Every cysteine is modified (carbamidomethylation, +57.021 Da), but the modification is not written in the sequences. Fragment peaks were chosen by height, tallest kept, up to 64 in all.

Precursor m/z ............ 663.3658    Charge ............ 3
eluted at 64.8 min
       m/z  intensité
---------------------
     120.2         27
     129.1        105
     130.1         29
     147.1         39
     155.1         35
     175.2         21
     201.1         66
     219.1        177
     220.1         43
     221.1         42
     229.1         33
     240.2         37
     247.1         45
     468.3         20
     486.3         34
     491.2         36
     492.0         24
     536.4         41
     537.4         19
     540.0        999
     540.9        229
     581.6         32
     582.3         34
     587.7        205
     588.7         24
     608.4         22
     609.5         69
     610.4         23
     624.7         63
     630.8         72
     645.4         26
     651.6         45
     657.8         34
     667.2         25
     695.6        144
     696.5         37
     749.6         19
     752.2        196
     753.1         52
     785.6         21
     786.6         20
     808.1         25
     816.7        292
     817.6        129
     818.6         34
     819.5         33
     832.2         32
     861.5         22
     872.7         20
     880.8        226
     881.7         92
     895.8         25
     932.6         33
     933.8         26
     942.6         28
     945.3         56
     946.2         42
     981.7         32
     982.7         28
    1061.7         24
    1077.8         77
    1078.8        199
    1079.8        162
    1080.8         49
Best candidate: VEKELGDRPVTLDTFLR (confidence 0.99)
Theoretical neutral mass: 1987.0738 Da
Mass error: +0.9 ppm
Matched intensity: 30%
Protein: Calmodulin (TGME49_226040, A0A125YWI5)
Protein's organism: Toxoplasma gondii
Fragment matches: imm. F (120.2), y1 (175.2), a2 (201.1), b2 (229.1), b4 (486.3), y4 (536.4), y4 M+1 (537.4), b5-17 (582.3), y15(3+) (587.7), y10(2+) (609.5), y12(2+) (695.6), y13(2+) (752.2), y14(2+) (816.7), y15(2+) (880.8), y16(2+) (945.3), y9 (1061.7)

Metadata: Species sampled: Toxoplasma gondii. Cryo-EM structures of the Toxoplasma gondii conoid complexes were determined and conoid proteins identified. Proteomics of isolated conoid preparations (gel-separated, pooled sections) supported protein identification; a single run is deposited. Digestion was done with trypsin. Acquisition was done on Orbitrap Eclipse. Fragment tolerance: 0.5 m/z.